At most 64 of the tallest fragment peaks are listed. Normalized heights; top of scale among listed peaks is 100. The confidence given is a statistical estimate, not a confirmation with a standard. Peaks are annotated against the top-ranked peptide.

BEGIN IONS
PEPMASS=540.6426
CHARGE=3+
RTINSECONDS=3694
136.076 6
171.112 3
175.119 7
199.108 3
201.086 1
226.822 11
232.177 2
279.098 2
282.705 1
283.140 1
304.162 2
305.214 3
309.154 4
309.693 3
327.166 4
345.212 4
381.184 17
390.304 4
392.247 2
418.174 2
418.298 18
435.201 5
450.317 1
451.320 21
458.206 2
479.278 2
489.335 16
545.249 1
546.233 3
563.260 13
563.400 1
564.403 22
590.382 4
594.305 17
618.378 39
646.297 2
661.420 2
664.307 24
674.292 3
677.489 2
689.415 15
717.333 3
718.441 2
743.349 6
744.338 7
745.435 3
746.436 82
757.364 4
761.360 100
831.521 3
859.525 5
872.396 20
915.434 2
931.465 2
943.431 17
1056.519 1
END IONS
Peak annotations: 136.076 (immonium Y), 282.705 (y2²⁺), 305.214 (whole tag), 392.247 (b1), 451.320 (y1), 479.278 (b2), 564.403 (y2), 594.305 (b3), 677.489 (y3), 757.364 (b4), 872.396 (b5), 915.434 (a6), 943.431 (b6), 1056.519 (b7)
Possible peptides: {"[+304.2071]-SSDYDAIIK[+304.2071]": "very strong"}
Modified residues: a TMTpro tag on the N-terminus and a TMTpro tag on K9
Elemental formula: C60[13C]14H120N12[15N]4O23
Calculated mass: 1618.9063 Da
Precursor error: -0.2 ppm
Bond coverage: 8 of 8
Neutral mass: 1618.906 Da
Order taken from the database: none
Looks chimeric with: [+304.2071]-LAEAGIPTQMER (3+, m/z 540.63): 175.119 (y1), 304.162 (y2), 435.201 (y3), 489.335 (b2), 563.260 (y4), 618.378 (b3), 664.307 (y5), 689.415 (b4), 746.436 (b5), 761.360 (y6), 859.525 (b6), 931.465 (y8)

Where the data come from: Proteolysis: trypsin. The instrument used was Orbitrap Fusion Lumos.